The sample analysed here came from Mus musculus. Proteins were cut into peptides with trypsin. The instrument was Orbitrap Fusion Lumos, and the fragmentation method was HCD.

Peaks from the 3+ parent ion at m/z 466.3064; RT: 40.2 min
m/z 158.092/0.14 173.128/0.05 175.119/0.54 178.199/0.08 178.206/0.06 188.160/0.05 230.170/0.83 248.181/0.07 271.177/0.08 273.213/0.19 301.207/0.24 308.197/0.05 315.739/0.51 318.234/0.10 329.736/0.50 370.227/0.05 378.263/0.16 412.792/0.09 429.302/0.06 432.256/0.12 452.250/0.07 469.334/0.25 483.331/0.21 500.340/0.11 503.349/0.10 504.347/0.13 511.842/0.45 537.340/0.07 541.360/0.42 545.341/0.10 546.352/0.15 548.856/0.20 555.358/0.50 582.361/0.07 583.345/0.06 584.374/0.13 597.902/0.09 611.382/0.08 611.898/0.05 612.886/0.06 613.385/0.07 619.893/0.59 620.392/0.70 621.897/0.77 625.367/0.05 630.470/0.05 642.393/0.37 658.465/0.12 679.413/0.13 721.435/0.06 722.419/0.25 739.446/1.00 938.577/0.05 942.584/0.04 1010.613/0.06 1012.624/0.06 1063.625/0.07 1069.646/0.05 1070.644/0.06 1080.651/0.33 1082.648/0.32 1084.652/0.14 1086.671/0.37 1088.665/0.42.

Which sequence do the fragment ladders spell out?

The neutral mass of the precursor (m/z 466.3064, 3+) is 1395.897 Da.

y series, C-terminal residue first, counted from water plus a proton (19.018):
y1 175.119: +156.101 = R
y 432.256: +257.137 = tentatively R + T, order unknown
y 545.341: +113.085 = L/I
y 642.393: +97.052 = P
y 739.446: +97.053 = P
MH+ exceeds the last y ion by 657.46, corresponding to tentatively A + K(+229.16), after taking off the terminal +229.16, order unknown

From the N-terminus, the b series, with one proton (1.007) as its origin:
b1 301.207: +300.200 = A with the terminal +229.16
b2 658.465: +357.258 = K(+229.16)

What the steps support is [TMT6plex]-AK[TMT6plex]PPL<257.137>R; they leave the rest open. Any L could be I.

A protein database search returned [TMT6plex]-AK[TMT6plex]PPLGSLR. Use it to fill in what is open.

GSL accounts for the 257.137 gap (calc. 257.138).
The whole peptide comes to 1395.897 Da, against 1395.897 measured.

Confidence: 0.99
Identified fragments:
| m/z | ion |
|---|---|
| 739.45 | y7 |
| 230.17 | intact tag |
| 175.12 | y1 |
| 329.74 | b2²⁺ |
| 555.36 | b7²⁺ |
| 511.84 | b6²⁺ |
| 642.39 | y6 |
| 722.42 | y7-NH3 |
| 301.21 | b1 |
| 483.33 | b5²⁺ |
| 548.86 | y8²⁺ |
| 273.21 | a1 |
| 378.26 | b3²⁺ |
| 546.35 | b7-H2O²⁺ |
| 158.09 | y1-NH3 |
| 658.47 | b2 |
| 432.26 | y4 |
| 545.34 | y5 |
| 271.18 | y2-NH3 |
| 452.25 | int. PPLGS |
| 721.44 | y7-H2O |
| 370.23 | y7²⁺ |
| 630.47 | a2 |
| 308.20 | int. PPL |
| 625.37 | y6-NH3 |
| 611.90 | b8²⁺ |